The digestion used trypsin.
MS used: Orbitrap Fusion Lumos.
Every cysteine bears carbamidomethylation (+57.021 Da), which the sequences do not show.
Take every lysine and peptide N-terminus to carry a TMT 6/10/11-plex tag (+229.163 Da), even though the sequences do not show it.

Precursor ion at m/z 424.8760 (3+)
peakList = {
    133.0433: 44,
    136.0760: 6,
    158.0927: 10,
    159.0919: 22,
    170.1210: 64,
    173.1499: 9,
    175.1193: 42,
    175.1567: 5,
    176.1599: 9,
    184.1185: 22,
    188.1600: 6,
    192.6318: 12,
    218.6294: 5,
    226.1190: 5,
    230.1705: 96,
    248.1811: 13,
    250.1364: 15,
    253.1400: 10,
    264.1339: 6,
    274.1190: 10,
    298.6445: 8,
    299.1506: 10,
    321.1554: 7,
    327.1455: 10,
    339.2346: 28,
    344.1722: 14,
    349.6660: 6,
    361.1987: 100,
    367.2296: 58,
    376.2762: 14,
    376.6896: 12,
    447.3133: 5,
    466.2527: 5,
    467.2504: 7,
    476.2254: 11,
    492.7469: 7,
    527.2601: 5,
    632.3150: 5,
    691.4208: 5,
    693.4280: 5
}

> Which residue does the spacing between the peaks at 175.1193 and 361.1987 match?
Difference 186.0794, in line with tryptophan (W) (residue mass 186.0793).

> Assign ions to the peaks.
- imm(C(cam)), 133.0433
- y1-NH3, 158.0927
- imm(W), 159.0919
- y1, 175.1193
- b1^2+, 184.1185
- intact tag, 230.1705
- b2^2+, 264.1339
- b3^2+, 321.1554
- a1, 339.2346
- y2-NH3, 344.1722
- b4^2+, 349.6660
- y2, 361.1987
- b1, 367.2296
- y3, 476.2254
- b2, 527.2601
- y5, 632.3150

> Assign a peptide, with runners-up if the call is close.
HCNGVDWR
ID confidence: confident
Also possible: none found

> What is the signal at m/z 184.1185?
You are looking at b1^2+ at m/z 184.1185, which corresponds to the first residue (H), charge 2+.

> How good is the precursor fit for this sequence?
+2.3 ppm, based on a calculated m/z of 424.8750.

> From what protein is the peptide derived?
Eukaryotic translation initiation factor 3 subunit D (Eif3d, O70194), residues 403 to 410.

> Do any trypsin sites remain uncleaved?
Zero.